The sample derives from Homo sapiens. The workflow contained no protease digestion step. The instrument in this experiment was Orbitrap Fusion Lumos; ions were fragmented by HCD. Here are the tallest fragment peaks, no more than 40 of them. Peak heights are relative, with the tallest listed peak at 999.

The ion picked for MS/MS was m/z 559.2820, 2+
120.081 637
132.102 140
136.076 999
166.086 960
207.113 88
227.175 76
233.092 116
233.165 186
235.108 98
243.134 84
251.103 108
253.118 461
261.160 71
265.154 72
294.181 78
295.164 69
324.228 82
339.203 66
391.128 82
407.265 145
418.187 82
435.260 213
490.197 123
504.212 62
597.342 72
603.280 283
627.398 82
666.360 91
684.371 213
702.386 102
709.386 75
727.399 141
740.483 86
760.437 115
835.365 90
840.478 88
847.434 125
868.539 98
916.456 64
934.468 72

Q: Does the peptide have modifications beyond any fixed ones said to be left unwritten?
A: Negative.

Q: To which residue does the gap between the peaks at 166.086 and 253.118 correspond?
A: The interval measures 87.032 and matches serine (S), residue mass 87.032.

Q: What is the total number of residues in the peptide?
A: It has 9 residues.

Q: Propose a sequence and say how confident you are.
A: QPILYSYSF [99%]

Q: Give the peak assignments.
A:
y_1	166.086
y_2	253.118
b_3	339.203
b_6	702.386
y_2-H2O	235.108
b_4-NH3	435.260
b_5-H2O	597.342
b_6-H2O	684.371
b_7-H2O	847.434
b_8-H2O	934.468
internal-IL	227.175
internal-YS-H2O	233.092
internal-YS	251.103
internal-PIL	324.228
imm F	120.081
imm Y	136.076

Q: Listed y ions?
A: y1 and y2.

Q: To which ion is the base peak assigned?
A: The ion at m/z 136.076 is imm Y, corresponding to the immonium ion of tyrosine.